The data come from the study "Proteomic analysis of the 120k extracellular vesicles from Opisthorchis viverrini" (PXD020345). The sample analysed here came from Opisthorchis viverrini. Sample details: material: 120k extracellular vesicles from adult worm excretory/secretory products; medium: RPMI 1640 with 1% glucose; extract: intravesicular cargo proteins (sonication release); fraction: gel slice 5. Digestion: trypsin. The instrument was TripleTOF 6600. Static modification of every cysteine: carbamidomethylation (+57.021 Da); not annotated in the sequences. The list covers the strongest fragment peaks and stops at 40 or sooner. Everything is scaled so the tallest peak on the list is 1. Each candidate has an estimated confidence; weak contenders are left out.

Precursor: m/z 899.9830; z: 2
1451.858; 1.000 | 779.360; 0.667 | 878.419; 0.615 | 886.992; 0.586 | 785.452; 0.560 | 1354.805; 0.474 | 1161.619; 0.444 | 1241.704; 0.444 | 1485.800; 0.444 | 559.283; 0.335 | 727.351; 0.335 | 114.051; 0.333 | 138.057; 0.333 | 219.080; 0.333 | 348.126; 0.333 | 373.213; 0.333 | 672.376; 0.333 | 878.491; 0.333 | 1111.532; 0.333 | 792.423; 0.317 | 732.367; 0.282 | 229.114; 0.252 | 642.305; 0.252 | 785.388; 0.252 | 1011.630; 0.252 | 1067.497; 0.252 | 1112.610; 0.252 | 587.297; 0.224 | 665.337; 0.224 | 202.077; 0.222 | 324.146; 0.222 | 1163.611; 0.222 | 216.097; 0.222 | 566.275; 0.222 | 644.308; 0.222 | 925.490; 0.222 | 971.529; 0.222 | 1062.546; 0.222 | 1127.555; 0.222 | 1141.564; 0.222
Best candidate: AM(ox)EPIETIILLGEPTR
P(correct): 0.99
PTMs: oxidation on M2
Molecular formula: C79H135N19O26S
Theoretical neutral mass: 1797.9546 Da
Precursor error: -1.8 ppm
Cleavages seen: 9 of 15
Organism: Opisthorchis viverrini
Order not fixed by the main ion series: A1-M2, E6-T7, G12-E13, P14-R16
Peak annotations:
  1451.858 y_13
  785.452 y_7
  1354.805 y_12
  1241.704 y_11
  559.283 y_5
  219.080 b_2
  348.126 b_3
  373.213 y_3
  672.376 y_6
  1011.630 y_9